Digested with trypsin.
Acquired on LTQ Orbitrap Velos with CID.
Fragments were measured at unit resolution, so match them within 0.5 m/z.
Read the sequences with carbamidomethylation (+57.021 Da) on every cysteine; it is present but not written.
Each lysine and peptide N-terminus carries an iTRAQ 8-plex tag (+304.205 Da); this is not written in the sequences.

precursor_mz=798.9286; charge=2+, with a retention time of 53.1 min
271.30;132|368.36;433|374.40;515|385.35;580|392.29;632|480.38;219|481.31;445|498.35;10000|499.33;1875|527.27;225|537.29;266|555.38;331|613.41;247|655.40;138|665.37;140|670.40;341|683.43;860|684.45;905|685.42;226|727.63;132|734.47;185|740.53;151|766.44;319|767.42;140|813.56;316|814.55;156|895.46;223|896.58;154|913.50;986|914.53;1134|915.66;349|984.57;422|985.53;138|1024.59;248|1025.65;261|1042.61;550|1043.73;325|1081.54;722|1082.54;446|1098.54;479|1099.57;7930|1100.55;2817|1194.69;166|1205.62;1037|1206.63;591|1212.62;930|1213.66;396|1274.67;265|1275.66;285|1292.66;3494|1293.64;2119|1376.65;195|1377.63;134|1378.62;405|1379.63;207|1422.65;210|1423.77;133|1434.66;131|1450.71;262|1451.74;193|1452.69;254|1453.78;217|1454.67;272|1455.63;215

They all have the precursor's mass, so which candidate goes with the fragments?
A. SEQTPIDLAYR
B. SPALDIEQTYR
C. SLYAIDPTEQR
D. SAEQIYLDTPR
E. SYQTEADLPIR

Select E (SYQTEADLPIR).

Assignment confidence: very high, 99%
Annotation:
368.36 → y3-17
385.35 → y3
392.29 → b1
480.38 → y4-18
481.31 → y4-17
498.35 → y4
499.33 → y4 13C
527.27 → a2
537.29 → b2-18
555.38 → b2
613.41 → y5
655.40 → a3
665.37 → b3-18
683.43 → b3
684.45 → y6
685.42 → y6 13C
766.44 → b4-18
813.56 → y7
814.55 → y7 13C
895.46 → b5-18
913.50 → b5
914.53 → y8
915.66 → y8 13C
984.57 → b6
985.53 → b6 13C
1024.59 → y9-18
1025.65 → y9-17
1042.61 → y9
1043.73 → y9 13C
1081.54 → b7-18
1099.57 → b7
1100.55 → b7 13C
1205.62 → y10
1206.63 → y10 13C
1212.62 → b8
1213.66 → b8 13C
1292.66 → b9-17
1293.64 → b9-17 13C
1422.65 → b10
1423.77 → b10 13C